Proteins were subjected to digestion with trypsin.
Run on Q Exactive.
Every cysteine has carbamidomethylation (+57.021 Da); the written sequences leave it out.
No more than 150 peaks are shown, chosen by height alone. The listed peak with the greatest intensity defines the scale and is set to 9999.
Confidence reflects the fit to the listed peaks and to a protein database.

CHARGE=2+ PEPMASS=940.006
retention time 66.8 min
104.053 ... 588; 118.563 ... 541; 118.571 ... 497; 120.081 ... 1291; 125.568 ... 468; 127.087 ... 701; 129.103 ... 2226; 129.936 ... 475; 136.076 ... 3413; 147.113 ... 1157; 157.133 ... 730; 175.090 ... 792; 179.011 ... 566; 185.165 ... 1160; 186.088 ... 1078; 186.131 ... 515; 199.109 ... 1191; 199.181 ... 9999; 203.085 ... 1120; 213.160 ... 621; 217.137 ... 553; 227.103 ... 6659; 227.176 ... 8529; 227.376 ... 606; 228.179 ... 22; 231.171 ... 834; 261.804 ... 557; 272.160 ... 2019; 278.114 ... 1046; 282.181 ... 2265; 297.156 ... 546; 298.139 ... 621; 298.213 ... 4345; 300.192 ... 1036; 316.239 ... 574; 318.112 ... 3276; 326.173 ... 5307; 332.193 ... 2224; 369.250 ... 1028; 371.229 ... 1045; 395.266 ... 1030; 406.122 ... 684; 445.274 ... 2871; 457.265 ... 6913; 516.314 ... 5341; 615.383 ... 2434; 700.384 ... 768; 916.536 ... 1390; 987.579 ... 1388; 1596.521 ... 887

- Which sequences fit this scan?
  IIAMDYNAASTLVALGQK (prob. 99%)

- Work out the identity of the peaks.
  104.053: imm. M; 129.103: y1-H2O+; 136.076: imm. Y; 147.113: y1+; 175.090: int. AM-CO; 185.165: int. LV-CO; 186.088: int. NA; 199.181: a2+; 203.085: int. AM; 213.160: int. LV; 227.176: b2+; 228.179: b2+ iso1; 278.114: int. YN; 298.213: b3+; 318.112: int. AMD; 332.193: y3+; 445.274: y4+; 516.314: y5+; 615.383: y6+; 987.579: y10+